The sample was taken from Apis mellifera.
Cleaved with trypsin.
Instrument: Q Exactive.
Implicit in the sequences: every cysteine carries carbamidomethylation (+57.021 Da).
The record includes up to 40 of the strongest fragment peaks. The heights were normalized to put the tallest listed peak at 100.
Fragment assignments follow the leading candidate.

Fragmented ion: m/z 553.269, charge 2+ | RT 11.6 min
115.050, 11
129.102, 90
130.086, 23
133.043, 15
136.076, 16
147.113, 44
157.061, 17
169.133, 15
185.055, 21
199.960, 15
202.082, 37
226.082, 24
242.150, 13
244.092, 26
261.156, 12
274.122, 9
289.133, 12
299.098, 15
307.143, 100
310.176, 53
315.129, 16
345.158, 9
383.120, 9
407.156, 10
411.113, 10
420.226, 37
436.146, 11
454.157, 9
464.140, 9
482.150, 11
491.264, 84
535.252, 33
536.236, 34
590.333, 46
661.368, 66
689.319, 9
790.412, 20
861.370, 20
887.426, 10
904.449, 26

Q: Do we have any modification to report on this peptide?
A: No modification to report.

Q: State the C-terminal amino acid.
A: Lysine, written K.

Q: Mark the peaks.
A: 147.113 -> y1; 307.143 -> y2; 420.226 -> y3; 491.264 -> y4; 590.333 -> y5; 661.368 -> y6; 790.412 -> y7; 904.449 -> y8; 202.082 -> b2; 129.102 -> y1-H2O; 130.086 -> y1-NH3; 289.133 -> y2-H2O; 887.426 -> y8-NH3; 185.055 -> b2-NH3; 299.098 -> b3-NH3; 226.082 -> internal NE-H2O; 242.150 -> internal AVA; 244.092 -> internal NE; 274.122 -> internal LC; 315.129 -> internal NEA; 345.158 -> internal ALC; 133.043 -> C(cam) immonium

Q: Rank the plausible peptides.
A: SNNEAVALCK
How sure: 99%

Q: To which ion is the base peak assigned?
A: Identity of m/z 307.143: y2 - the last 2 residues (CK), charge 1+.

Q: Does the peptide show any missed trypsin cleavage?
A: Missed cleavages: none.

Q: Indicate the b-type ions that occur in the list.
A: b2.